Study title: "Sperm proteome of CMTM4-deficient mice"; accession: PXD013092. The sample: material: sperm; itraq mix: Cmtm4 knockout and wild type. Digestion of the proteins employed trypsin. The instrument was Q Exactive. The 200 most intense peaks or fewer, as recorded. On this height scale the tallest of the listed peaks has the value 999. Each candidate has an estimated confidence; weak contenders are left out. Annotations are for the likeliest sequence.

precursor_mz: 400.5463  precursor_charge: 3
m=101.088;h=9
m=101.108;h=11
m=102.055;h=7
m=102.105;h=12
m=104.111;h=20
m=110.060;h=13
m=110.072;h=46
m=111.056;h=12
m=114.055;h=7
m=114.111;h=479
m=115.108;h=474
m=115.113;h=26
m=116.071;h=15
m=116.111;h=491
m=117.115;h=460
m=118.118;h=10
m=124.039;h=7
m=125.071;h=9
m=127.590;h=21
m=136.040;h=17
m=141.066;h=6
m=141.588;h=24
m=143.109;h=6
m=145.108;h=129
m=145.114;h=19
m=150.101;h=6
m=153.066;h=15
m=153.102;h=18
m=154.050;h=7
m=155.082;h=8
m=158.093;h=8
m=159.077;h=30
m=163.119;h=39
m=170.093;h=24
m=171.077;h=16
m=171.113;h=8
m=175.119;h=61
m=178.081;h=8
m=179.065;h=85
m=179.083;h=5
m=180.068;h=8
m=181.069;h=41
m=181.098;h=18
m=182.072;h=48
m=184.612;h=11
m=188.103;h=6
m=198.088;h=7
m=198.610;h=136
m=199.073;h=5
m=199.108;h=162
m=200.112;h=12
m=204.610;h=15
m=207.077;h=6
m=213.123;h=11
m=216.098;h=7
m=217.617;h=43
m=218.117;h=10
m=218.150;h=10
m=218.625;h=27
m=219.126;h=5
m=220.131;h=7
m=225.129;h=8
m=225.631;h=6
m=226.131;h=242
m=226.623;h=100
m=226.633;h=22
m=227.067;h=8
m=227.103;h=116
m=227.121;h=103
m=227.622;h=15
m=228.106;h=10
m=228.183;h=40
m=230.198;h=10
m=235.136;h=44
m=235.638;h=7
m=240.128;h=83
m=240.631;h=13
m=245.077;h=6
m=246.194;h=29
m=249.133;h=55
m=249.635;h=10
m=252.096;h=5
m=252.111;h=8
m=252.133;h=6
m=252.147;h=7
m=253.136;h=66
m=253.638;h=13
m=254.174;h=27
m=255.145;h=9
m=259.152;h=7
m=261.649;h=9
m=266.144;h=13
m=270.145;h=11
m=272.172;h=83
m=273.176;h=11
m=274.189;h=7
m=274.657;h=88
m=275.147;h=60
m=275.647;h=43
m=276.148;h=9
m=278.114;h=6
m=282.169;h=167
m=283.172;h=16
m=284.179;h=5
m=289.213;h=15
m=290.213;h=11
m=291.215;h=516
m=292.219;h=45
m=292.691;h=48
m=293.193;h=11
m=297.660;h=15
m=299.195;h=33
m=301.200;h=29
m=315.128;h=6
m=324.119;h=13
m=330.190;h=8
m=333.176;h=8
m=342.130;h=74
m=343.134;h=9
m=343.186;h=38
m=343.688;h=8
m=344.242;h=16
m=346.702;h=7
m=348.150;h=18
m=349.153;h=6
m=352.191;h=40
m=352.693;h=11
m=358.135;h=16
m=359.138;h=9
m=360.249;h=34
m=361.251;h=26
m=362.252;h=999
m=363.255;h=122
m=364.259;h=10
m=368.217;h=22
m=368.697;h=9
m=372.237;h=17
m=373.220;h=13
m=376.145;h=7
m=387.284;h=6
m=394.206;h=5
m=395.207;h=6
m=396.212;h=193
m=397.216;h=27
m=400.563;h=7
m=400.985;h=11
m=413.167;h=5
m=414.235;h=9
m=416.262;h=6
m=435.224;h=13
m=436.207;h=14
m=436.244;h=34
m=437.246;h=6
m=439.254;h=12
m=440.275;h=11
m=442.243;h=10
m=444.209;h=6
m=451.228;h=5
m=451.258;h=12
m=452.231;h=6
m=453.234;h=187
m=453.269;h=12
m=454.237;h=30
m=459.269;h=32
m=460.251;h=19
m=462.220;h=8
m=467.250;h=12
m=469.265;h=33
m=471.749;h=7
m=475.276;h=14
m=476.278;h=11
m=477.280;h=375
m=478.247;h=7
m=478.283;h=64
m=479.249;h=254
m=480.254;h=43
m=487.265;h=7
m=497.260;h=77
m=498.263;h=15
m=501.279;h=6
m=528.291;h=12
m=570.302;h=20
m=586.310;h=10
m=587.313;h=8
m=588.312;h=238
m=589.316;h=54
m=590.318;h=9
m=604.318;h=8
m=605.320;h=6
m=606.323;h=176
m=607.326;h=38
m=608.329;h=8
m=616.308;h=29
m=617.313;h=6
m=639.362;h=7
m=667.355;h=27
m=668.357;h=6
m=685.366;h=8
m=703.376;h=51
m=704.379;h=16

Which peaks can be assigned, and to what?
y1 +K[iTRAQ4plex] at 291.22, y2 +A at 362.25, y3 +D at 477.28, y4 +E at 606.32, y5 +P at 703.38, y5^2 at 352.19, b1 +[iTRAQ4plex]-H at 282.17, b1^2 at 141.59, b2 +N at 396.21, b2^2 at 198.61, b3 +T at 497.26, b3^2 at 249.13, b4^2 +P at 297.66, y1-NH3 at 274.19, y2-H2O at 344.24, y3-H2O at 459.27, y3-NH3 at 460.25, y4-H2O at 588.31, y5-H2O at 685.37, y5-H2O^2 at 343.19, y6-NH3^2 at 394.21, y7-NH3^2 at 451.23, b3-H2O at 479.25, b3-H2O^2 at 240.13, a1 at 254.17, a2 at 368.22, a3 at 469.27, int TP-CO at 171.11, int TP-H2O at 181.10, int NT-CO at 188.10, int NT-H2O at 198.09, int TP at 199.11, int NT at 216.10, int ED-H2O at 227.07, int PE at 227.10, int ED at 245.08, int PED-H2O at 324.12, int PED at 342.13, int PEDA at 413.17, Imm-E at 102.06, Imm-H at 110.07, cleaved tag at 145.11, tag reporter at 114.11, tag reporter at 115.11, tag reporter at 115.11, tag reporter at 116.11, tag reporter at 117.12, tag reporter+i at 118.12, int TP+i at 200.11, int PE+i at 228.11, b3-H2O^2+i at 240.63, b3^2+i at 249.64, b1+i at 283.17, y1+i at 292.22, int PED+i at 343.13, y5-H2O^2+i at 343.69, y5^2+i at 352.69, y2+i at 363.26, y2+2i at 364.26, b2+i at 397.22, y3+i at 478.28, b3-H2O+i at 480.25, b3+i at 498.26, y4-H2O+i at 589.32, y4-H2O+2i at 590.32, y4+i at 607.33, y4+2i at 608.33, y5+i at 704.38

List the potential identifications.
[iTRAQ4plex]-HNTPEDAK[iTRAQ4plex], very strong

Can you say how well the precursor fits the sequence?
A theoretical m/z of 400.5468 puts the error at -1.3 ppm.

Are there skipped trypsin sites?
None.